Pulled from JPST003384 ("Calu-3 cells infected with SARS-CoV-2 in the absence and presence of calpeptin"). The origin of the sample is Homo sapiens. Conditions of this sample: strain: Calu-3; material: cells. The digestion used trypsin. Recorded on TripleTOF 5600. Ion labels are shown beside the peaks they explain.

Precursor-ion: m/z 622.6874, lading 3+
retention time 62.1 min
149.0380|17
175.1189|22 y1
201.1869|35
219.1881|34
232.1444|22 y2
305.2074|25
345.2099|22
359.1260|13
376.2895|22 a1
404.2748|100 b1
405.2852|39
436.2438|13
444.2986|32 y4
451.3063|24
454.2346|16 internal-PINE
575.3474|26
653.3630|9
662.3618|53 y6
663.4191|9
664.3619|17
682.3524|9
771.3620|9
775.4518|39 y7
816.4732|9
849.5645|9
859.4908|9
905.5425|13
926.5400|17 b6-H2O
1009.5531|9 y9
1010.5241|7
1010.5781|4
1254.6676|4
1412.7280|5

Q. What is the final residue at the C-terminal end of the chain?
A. Arginine, i.e. R.

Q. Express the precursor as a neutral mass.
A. 1865.040 Da, from (m/z − 1.00728) × 3.

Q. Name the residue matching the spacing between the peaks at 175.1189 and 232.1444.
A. The distance between the peaks is 57.0255, which fits the residue mass of glycine (G), 57.0215.

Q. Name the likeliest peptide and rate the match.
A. [+304.2054]-VPINESFISMVIGR
Est. probability: 0.99
Not ruled out: none found

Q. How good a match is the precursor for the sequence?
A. Expected m/z 622.6869; deviation +0.9 ppm.

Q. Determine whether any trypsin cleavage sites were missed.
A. It has none.

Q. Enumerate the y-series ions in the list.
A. y1, y2, y4, y6, y7 and y9.

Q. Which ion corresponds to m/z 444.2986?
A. The ion y4 accounts for m/z 444.2986: the last 4 residues (VIGR), charge 1+.